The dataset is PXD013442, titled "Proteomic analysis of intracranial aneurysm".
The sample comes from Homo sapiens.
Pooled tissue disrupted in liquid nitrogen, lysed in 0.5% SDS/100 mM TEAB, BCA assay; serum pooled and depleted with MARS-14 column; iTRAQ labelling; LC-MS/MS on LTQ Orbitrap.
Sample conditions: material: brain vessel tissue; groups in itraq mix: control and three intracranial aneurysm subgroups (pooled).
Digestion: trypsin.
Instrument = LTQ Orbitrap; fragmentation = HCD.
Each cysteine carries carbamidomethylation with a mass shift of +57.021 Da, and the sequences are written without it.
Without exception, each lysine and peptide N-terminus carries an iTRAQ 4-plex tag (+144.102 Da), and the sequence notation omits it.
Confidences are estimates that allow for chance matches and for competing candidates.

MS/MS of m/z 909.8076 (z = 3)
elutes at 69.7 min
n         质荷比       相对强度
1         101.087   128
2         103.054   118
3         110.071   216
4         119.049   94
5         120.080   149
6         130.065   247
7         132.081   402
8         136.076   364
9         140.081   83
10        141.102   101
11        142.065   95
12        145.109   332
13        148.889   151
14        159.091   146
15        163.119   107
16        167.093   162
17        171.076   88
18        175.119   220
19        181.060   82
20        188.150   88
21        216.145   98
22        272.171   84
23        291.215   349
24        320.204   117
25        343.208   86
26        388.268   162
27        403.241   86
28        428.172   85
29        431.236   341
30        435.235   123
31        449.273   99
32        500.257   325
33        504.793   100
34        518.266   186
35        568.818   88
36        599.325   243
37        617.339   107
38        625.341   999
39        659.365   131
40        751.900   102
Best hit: ASQSVSSSYLAWYQQKPGQAPR
Match probability: 90%
Modified residues: only the fixed ones; Molecular formula: C116[13C]6H187N33[15N]2O36; Calculated monoisotopic mass: 2726.4020 Da; Precursor mass error: -0.4 ppm; Intensity explained: 56%; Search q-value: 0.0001; Protein match: Immunoglobulin kappa variable 3-20 (IGKV3-20, P01619); Residues: 45-66
Assigned peaks: 136.08 imm(Y) | 145.11 tag ion | 159.09 imm(W) | 175.12 y1 | 188.15 a1 | 216.15 b1 | 272.17 y2 | 343.21 y3 | 403.24 a3 | 431.24 b3 | 449.27 y7^2+ | 500.26 b4-18 | 504.79 y8-17^2+ | 518.27 b4 | 568.82 y9-17^2+ | 599.33 b5-18 | 617.34 b5 | 625.34 y6 | 751.90 y11^2+